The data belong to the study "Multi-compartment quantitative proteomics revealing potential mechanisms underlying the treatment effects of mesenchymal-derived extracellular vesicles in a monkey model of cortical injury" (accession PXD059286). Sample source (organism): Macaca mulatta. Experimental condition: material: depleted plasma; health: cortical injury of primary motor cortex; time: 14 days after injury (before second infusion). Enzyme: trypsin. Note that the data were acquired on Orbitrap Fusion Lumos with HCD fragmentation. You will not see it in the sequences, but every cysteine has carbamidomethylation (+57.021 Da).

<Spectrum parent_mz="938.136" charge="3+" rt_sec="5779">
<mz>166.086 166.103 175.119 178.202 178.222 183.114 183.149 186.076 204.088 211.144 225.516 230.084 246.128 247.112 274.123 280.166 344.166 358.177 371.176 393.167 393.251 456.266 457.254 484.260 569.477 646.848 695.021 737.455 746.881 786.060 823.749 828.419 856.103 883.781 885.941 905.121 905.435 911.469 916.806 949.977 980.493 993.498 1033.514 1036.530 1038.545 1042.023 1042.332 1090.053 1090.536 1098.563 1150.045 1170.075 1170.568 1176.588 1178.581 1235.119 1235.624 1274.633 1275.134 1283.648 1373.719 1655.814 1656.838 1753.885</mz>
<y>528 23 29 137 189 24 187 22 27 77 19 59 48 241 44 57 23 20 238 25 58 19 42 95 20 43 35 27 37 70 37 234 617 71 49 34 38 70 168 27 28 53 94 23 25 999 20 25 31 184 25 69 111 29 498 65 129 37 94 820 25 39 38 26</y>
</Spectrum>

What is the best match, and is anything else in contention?
1. VM(+15.99)PICLPSKDYAEVGRVGYVSGWGR, secure

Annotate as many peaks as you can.
ion	m/z
y19 2+	1042.023
y23 2+	1283.648
y23 3+	856.103
y21 2+	1178.581
b2	247.112
internal PIC	371.176
y15 2+	828.419
internal PI-CO	183.149
y20 2+	1098.563
precursor-CH4SO 3+	916.806
y22 2+ isotope	1235.624
y21-NH3 2+ isotope	1170.568
internal PICL	484.260
y19-NH3 2+	1033.514
y23-NH3 2+	1275.134
internal PI	211.144
y21-NH3 2+	1170.075
y22 2+	1235.119
b4-CH4SO	393.251
b3-CH4SO	280.166
y18 2+	993.498
y16 2+	885.941
internal IC-CO	246.128
internal IC	274.123
y12 2+	646.848
b4	457.254
y15	1655.814
y22 3+	823.749
y23-H2O 2+	1274.633
y14 2+	746.881
y1	175.119
y11-NH3	1176.588
y9	980.493
y17 2+	949.977
y20-NH3 2+	1090.053
b2-CH4SO	183.114
b3	344.166
internal M(+15.99)PI	358.177